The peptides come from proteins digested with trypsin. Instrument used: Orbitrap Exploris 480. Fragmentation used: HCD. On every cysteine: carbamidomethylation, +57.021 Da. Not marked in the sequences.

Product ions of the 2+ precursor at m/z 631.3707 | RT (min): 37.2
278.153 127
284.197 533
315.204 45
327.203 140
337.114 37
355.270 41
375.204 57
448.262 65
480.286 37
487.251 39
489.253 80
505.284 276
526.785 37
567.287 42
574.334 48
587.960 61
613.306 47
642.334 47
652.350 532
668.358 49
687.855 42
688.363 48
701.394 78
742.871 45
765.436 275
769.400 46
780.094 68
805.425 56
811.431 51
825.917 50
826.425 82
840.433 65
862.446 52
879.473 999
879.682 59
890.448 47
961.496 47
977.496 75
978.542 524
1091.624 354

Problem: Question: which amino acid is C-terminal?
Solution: Lysine [K].

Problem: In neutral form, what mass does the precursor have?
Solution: By the relation M = (m/z − 1.00728) × 2, M is 1260.727 Da.

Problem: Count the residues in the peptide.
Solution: 12 residues long.

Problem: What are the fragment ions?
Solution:
y2 +MK: 278.153
y4 +GI: 448.262
y5 +G: 505.284
y6 +F: 652.350
y7 +I: 765.436
y8 +N: 879.473
y9 +V: 978.542
y10 +L: 1091.624
b3 +AVL: 284.197
y8-NH3: 862.446
b5-NH3: 480.286
internal LVN: 327.203
internal NIF: 375.204

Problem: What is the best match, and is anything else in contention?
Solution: AVLVNIFGGIMK
Confidence: 0.99

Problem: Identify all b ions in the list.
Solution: b3.

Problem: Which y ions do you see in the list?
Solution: y2, y4, y5, y6, y7, y8, y9 and y10.

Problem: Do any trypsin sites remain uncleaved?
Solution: None were missed.